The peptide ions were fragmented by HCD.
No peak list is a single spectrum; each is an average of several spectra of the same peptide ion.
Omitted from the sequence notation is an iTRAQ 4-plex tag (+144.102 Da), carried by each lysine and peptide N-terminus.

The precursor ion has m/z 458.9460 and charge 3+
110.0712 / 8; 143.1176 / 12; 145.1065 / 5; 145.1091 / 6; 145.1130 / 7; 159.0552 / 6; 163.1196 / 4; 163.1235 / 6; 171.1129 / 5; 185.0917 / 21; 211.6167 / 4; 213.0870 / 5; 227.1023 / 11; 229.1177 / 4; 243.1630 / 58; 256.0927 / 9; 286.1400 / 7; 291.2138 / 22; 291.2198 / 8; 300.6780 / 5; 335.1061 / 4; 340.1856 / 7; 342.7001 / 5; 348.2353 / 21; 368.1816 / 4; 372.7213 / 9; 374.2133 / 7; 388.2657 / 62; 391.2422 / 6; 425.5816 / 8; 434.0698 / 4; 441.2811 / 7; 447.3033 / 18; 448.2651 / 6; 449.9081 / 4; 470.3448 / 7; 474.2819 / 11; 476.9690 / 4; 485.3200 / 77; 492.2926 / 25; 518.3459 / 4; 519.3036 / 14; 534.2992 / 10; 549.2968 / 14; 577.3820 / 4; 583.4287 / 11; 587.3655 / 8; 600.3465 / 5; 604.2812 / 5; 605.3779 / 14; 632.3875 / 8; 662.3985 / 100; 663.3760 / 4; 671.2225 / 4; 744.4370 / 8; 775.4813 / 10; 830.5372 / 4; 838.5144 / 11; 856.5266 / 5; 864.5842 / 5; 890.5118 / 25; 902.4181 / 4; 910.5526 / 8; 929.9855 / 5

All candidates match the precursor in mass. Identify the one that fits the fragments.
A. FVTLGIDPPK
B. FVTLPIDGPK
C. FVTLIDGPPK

Which one? A, FVTLGIDPPK.

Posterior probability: 0.99
Explained peaks:
143.12,int(LG-CO)
145.11,cleaved tag
171.11,int(LG)
185.09,int(DP-CO)
213.09,int(DP)
229.12,int(ID)
243.16,y3++
286.14,int(GID)
291.21,y1+
300.68,y4++
388.27,y2+
391.24,b2+
474.28,b3-H2O+
485.32,y3+
492.29,b3+
577.38,a4+
587.37,b4-H2O+
600.35,y4+
605.38,b4+
662.40,b5+
775.48,b6+
890.51,b7+